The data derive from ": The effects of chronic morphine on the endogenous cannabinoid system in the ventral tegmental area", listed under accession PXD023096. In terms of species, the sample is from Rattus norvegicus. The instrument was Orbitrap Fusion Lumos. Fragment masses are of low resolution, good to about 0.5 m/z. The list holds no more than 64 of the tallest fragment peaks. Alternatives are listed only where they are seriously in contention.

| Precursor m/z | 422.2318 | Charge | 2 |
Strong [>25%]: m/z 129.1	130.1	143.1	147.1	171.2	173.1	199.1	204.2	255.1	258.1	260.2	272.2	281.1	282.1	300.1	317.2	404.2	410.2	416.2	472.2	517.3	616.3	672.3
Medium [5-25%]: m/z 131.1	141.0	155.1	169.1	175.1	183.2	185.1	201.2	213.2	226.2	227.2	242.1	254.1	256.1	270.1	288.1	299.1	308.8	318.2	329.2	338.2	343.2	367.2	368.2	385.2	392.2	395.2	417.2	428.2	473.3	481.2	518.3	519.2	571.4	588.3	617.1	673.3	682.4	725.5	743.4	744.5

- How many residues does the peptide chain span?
  Residue count: 9.

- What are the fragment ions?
  147.1 -> y(1), 260.2 -> y(2), 317.2 -> y(3), 416.2 -> y(4), 517.3 -> y(5), 588.3 -> y(6), 338.2 -> y(7)++, 169.1 -> b(2), 256.1 -> b(3), 428.2 -> b(5), 129.1 -> y(1)-H2O, 242.1 -> y(2)-H2O, 410.2 -> b(5)-H2O, 141.0 -> a(2), 299.1 -> y(3)-H2O or a(4), 417.2 -> y(4) M+1, 518.3 -> y(5) M+1

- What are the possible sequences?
  [Ammonia-loss]-QGSATVGLK
Estimated confidence: high, 99%

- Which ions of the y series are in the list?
  y1, y2, y3, y4, y5, y6 and y7.